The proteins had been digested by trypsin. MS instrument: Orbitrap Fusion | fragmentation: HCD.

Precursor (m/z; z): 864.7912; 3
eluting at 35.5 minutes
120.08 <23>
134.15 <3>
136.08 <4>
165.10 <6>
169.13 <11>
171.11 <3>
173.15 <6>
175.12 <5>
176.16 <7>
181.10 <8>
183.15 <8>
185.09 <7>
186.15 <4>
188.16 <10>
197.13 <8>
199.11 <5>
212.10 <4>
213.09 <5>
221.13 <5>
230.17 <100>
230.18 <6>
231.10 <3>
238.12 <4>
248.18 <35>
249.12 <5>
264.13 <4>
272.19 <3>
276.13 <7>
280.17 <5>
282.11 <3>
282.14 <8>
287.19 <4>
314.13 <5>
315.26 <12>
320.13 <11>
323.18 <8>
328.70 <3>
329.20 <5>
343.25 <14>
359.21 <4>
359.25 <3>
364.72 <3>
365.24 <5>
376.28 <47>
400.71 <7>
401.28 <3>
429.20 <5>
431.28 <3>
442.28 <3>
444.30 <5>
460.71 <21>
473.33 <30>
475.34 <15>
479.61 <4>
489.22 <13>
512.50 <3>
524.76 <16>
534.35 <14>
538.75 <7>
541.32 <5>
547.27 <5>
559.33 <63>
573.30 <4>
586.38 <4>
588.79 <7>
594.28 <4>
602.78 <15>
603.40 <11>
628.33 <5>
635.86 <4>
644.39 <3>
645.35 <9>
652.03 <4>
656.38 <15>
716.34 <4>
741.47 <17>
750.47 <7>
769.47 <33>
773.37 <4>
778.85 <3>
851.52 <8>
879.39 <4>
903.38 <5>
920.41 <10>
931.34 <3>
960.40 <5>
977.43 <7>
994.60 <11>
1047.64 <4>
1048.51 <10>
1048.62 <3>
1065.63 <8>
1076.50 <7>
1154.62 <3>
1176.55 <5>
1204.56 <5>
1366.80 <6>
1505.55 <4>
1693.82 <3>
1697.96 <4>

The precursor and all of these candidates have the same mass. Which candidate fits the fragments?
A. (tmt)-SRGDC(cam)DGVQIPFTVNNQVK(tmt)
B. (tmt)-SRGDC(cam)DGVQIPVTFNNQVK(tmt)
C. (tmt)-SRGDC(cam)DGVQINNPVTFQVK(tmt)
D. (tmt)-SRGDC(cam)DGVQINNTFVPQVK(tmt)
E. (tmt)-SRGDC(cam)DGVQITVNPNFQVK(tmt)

Best fit: C
For the b and y ions, the match counts are 13 for A, 13 for B, 18 for C, 16 for D and 14 for E.

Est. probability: 99%
Marked peaks: tag ion (230.17) | y1 (376.28) | imm(F) (120.08) | b6²⁺ (460.71) | b9²⁺ (602.78) | y2 (475.34) | b7²⁺ (489.22) | y3 (603.40) | a8 (1048.51) | b6 (920.41) | b4 (645.35) | y5 (851.52) | b4²⁺ (323.18) | b8²⁺ (538.75) | b7 (977.43) | y4 (750.47) | b8 (1076.50) | b9 (1204.56) | b7-NH3 (960.40) | b4-NH3 (628.33) | b6-NH3 (903.38) | y7 (1047.64) | b12²⁺ (773.37) | y3-NH3 (586.38) | internal-PVTFQ (573.30) | b11²⁺ (716.34) | y1-NH3 (359.25)